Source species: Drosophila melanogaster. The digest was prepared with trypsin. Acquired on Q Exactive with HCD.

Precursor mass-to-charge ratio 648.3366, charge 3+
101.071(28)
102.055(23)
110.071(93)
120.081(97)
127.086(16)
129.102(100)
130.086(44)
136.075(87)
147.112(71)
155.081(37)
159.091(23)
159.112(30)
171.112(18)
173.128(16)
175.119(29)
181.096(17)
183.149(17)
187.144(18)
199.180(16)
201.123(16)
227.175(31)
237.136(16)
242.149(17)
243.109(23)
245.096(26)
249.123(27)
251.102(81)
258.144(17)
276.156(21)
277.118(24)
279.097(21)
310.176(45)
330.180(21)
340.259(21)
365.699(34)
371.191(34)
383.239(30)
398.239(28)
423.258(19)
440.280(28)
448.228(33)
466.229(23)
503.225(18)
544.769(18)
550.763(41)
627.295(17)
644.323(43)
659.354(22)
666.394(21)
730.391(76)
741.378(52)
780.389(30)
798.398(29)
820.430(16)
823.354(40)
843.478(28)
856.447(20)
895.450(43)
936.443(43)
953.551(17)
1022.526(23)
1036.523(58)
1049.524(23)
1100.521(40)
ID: KVAM[Oxidation]VNAIPM[Oxidation]NMLDHVK 0.60; KVAM[Oxidation]VNAIPMNM[Oxidation]LDHVK 0.30; LGNAVDHDLLPGPPGVDEK 0.05
Protein's organism: Drosophila melanogaster
Neutral mass: 1941.988 Da
Fragment annotation for the first candidate: y1 at 147.112, y3 at 383.239, y9 at 1100.521, y9 2+ at 550.763, b6 at 659.354, b6 2+ at 330.180, b7 at 730.391, b7 2+ at 365.699, b8 at 843.478, y1-H2O at 129.102, y1-NH3 at 130.086, y9-CH4SO at 1036.523, b7-CH4SO at 666.394, int. VNAI at 398.239, imm(H) at 110.071